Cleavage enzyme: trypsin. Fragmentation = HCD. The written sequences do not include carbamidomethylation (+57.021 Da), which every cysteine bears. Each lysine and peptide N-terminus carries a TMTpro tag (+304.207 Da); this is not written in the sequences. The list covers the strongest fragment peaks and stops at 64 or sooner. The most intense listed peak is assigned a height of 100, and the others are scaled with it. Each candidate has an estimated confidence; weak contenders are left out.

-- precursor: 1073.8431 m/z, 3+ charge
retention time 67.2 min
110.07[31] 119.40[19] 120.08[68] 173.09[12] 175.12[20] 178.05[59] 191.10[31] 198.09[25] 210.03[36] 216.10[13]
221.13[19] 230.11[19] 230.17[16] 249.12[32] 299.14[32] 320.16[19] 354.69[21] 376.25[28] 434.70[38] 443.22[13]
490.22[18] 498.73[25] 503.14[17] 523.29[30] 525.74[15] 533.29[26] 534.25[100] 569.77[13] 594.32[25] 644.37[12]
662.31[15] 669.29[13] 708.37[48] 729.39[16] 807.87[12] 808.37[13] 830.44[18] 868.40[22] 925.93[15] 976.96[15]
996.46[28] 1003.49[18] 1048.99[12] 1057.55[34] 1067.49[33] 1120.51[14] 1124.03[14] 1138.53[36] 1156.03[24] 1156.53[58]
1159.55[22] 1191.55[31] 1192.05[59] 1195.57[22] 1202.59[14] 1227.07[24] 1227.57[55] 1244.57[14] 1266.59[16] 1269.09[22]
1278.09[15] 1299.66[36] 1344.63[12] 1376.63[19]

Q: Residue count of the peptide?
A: It has 29 residues.

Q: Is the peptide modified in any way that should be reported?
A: Yes, record oxidation on M2.

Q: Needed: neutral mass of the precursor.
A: The expression (m/z − 1.00728) × 3 evaluates to 3218.507 Da.

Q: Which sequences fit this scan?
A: AM[Oxidation]ANCQAAQGQYVHTGSSGAAATQSLFTA
Probability correct: 0.99

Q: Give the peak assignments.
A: 110.07 imm H, 120.08 imm F, 173.09 y2-H2O, 191.10 y2, 198.09 int. SGA-H2O, 216.10 int. SGA, 320.16 y3-H2O, 376.25 b1, 523.29 b2, 594.32 b3, 644.37 b4-CH4SO, 708.37 b4, 868.40 b5, 925.93 b14^2+, 996.46 b6, 1003.49 b7-CH4SO, 1067.49 b7, 1120.51 b19^2+, 1138.53 b8, 1156.03 b20^2+, 1156.53 b20^2+ 13C, 1191.55 b21^2+, 1192.05 b21^2+ 13C, 1202.59 b9-CH4SO, 1227.07 b22^2+, 1227.57 b22^2+ 13C, 1266.59 b9, 1269.09 b23-NH3^2+, 1376.63 b25-NH3^2+

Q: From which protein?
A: Fructose-bisphosphate aldolase B (Aldob, Q91Y97, Mus musculus), residues 332 to 360.